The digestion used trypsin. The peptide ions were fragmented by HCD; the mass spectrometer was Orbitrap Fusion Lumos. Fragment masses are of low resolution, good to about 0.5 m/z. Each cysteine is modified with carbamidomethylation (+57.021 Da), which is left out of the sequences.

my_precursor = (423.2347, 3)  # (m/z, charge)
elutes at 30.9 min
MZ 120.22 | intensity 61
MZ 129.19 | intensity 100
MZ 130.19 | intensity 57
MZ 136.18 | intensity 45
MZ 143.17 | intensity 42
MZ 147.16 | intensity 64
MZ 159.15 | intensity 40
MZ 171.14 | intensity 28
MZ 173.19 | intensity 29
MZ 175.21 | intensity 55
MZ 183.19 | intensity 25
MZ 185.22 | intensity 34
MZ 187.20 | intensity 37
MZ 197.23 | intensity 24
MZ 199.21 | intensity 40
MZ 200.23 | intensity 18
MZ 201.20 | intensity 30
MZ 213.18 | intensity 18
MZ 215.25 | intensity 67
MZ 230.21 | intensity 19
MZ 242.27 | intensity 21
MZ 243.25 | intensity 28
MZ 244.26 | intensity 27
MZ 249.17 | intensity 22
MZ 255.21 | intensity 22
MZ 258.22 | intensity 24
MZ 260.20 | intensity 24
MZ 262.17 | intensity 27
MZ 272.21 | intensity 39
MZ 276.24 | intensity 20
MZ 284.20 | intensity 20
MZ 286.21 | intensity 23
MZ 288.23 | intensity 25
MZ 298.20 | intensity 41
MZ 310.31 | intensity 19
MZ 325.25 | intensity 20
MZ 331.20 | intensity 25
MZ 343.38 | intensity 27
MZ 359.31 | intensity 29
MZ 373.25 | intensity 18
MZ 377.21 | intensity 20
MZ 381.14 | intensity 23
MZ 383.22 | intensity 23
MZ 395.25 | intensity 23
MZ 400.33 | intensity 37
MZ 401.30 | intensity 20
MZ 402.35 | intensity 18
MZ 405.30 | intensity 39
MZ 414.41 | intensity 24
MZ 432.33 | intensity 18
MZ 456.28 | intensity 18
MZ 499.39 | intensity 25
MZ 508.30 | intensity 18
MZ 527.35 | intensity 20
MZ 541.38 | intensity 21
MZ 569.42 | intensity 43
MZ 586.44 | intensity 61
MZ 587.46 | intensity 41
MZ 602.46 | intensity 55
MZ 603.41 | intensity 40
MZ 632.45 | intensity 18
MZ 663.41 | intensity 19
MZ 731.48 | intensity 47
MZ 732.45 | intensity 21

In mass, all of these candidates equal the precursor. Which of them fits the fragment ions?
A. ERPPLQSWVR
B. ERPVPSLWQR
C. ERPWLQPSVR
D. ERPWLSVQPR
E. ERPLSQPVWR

D; ERPWLSVQPR. The b and y ion matches total 6 for A, 6 for B, 7 for C, 11 for D and 7 for E.

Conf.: 98%
Assignments:
mz,ion
586.44,y5
175.21,y1
569.42,b4
159.15,imm. W
272.21,y2
400.33,y3
499.39,y4
258.22,a2
286.21,b2
255.21,y2-NH3
541.38,a4